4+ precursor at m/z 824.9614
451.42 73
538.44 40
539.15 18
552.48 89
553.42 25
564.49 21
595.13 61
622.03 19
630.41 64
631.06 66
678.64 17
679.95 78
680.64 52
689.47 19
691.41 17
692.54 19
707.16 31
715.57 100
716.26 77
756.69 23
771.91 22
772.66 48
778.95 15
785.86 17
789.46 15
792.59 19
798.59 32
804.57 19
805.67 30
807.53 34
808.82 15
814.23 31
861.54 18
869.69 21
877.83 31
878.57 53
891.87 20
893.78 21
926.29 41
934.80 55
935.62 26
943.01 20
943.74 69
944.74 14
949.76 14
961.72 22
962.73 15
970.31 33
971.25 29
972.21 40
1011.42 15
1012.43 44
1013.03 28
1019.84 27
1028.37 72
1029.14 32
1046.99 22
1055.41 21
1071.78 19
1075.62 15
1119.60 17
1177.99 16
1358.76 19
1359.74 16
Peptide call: [+304.2071]-AELAEQEIAVALQDVGISLVNNYTK[+304.2071]
Certainty: firm, 99%
Elemental formula: C134[13C]14H244N32[15N]4O47
Theoretical neutral mass: 3295.8161 Da
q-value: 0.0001
Observed mass: 3295.816 Da
Stretches of unproven order: A1-A4, E5-E7, L19-V20
Explained peaks: 451.42: y1, 552.48: y2, 553.42: y2 13C, 622.03: y8^2+, 678.64: y9^2+, 689.47: b4, 707.16: y10^2+, 715.57: y3, 756.69: y11^2+, 771.91: b12^2+, 814.23: y12^2+, 893.78: b14^2+, 934.80: y14^2+, 943.01: b15^2+, 943.74: y5, 944.74: y5 13C, 970.31: y15^2+, 1019.84: y16^2+, 1028.37: b17^2+, 1055.41: y17^2+, 1071.78: b18^2+, 1075.62: b7, 1177.99: b20^2+, 1358.76: b10, 1359.74: b10 13C

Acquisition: Sample from Homo sapiens. Trypsin digestion with RapiGest, TMTpro 16plex labelling, C18 SPE, Accucore150 column 180 min gradient, Orbitrap Fusion Lumos, MS3 TMT with real-time search. Sample conditions: strain: HEK293T; material: cultured cells; extract: AHA-labelled newly synthesized proteins, streptavidin enrichment. The protease here was trypsin. Run on Orbitrap Fusion Lumos, fragmented with CID. Low-resolution MS/MS; allow 0.5 m/z on fragment masses.